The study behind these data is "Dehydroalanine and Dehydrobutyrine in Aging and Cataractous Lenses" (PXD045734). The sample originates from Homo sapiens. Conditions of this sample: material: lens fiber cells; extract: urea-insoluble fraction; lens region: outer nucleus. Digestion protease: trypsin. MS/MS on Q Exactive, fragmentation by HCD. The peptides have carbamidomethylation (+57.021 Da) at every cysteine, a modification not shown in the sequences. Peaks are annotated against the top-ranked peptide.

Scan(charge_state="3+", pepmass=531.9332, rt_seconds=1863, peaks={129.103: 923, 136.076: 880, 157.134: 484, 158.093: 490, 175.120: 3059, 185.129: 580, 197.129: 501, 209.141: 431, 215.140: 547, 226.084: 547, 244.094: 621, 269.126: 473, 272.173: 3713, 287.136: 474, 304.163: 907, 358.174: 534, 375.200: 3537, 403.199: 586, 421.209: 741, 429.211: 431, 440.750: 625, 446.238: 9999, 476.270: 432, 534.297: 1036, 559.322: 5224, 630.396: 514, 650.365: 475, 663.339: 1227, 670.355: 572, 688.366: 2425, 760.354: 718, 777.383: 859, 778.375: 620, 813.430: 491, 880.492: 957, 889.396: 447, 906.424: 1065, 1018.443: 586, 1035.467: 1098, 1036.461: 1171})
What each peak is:
175.12  y1
304.16  y2
375.20  y3
446.24  y4
559.32  y5
688.37  y6
421.21  b3
534.30  b4
663.34  b5
777.38  b6
906.42  b7
1035.47  b8
158.09  y1-17
287.14  y2-17
358.17  y3-17
429.21  y4-17
670.36  y6-18
403.20  b3-18
760.35  b6-17
889.40  b7-17
1018.44  b8-17
157.13  internal IA-28
185.13  internal IA
226.08  internal EN-18
244.09  internal EN
136.08  Imm-Y
Assignment: KYELENEEIAAER (prob. 99%)
Formula: C68H108N18O26 | Calculated monoisotopic mass: 1592.7682 Da | Backbone bonds with an ion: 10 of 12 | Protein: Lengsin (LGSN, Q5TDP6) | Stretches of unproven order: K1-E3